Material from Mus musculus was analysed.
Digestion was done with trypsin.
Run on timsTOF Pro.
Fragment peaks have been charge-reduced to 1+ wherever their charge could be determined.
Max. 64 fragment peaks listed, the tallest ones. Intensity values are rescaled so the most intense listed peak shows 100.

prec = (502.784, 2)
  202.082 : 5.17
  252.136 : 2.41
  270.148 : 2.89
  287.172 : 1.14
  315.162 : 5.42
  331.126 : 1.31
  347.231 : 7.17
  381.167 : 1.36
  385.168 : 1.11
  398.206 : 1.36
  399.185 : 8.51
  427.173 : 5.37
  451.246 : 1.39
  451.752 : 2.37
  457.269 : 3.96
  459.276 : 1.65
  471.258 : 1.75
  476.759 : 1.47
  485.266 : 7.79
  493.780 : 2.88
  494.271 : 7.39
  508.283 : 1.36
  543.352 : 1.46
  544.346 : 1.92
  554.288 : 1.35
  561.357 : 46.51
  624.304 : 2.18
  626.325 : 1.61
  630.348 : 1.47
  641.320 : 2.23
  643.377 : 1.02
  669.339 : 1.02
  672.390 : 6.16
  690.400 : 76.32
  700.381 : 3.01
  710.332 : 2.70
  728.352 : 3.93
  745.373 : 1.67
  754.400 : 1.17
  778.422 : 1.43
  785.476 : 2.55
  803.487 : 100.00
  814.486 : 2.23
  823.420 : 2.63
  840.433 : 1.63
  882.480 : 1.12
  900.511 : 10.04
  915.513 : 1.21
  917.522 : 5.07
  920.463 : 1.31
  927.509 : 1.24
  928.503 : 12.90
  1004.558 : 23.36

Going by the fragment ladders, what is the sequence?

From precursor m/z 502.784 and charge 2+, the neutral mass comes to 1003.553 Da.

y ladder, read from the C-terminal end, beginning with water plus a proton (19.018):
y? 347.231: +328.213 = an open gap
y? 561.357: +214.126 = a mass that would fit L/I + T
y? 690.400: +129.043 = E
y? 803.487: +113.087 = L/I
y? 917.522: +114.035 = N
Gap from the last y ion to MH+: 87.04 = S

Here is the b series, read from the N-terminus and starting from a proton (1.007):
b2 202.082: +201.075 = a mass that would fit N + S
b3 315.162: +113.080 = L/I
b? 745.373: +430.211 = an open gap
Gap between the last b ion and the whole peptide (MH+, less water): 241.18 = a mass that would fit K + L/I

Across the two ladders, b 745.373 to the complement of y 347.231: 87.04 = S

These steps get as far as SNLE[gap 214.126]S[gap 241.18], leaving the gaps open. Any L could be I.

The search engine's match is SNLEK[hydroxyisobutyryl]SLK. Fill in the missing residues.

Gap 214.126 -> K[hydroxyisobutyryl] (214.132)
Gap 241.18 -> LK (241.179)
Its calculated mass is 1003.555 Da, and the precursor gives 1003.553.

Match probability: 0.90
Fragment assignments: 202.082 = b(2); 287.172 = a(3); 315.162 = b(3); 347.231 = y(3); 457.269 = int. LEK[hydroxyisobutyryl]; 459.276 = y(7)(2+); 493.780 = p-H2O(2+); 494.271 = p-NH3(2+); 543.352 = y(4)-H2O; 561.357 = y(4); 641.320 = b(5)-NH3; 672.390 = y(5)-H2O; 690.400 = y(5); 728.352 = b(6)-NH3; 745.373 = b(6); 785.476 = y(6)-H2O; 803.487 = y(6); 840.433 = b(7)-H2O; 900.511 = y(7)-NH3; 917.522 = y(7); 1004.558 = p